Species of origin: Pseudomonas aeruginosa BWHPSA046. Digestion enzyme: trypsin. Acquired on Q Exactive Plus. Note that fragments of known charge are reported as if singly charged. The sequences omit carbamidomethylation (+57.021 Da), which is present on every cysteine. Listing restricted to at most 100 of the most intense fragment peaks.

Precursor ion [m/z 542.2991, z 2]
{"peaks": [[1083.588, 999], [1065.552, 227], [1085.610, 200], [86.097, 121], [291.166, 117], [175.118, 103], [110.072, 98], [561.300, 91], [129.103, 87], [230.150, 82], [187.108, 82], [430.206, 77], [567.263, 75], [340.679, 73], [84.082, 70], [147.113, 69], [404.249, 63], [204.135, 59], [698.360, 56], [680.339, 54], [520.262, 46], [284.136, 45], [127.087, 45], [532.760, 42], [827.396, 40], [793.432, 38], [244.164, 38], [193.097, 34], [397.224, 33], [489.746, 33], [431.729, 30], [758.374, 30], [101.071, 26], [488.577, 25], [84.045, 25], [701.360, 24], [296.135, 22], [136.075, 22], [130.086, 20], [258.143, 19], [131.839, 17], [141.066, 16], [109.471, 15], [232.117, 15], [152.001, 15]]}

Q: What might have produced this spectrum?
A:
#1 RGTDHLLSGK (prob. 99%)

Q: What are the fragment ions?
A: 84.08 is K-NH3 immonium, 86.10 is L/I immonium, 110.07 is H immonium, 129.10 is y1-H2O, 130.09 is y1-NH3, 147.11 is y1, 187.11 is y2-NH3, 204.14 is y2, 258.14 is int. LSG, 284.14 is b5^2, 291.17 is y3, 340.68 is b6^2, 397.22 is b7^2, 404.25 is y4, 430.21 is b4, 431.73 is b8-H2O^2, 567.26 is b5, 793.43 is b7, 1083.59 is precursor

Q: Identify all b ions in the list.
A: b4, b5, b6 and b7.

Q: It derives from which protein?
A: Adenosylhomocysteinase (ahcY, Q9I685), residues 213 to 222.

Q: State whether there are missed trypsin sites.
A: Yes, 1; the enzyme did not cut after R1.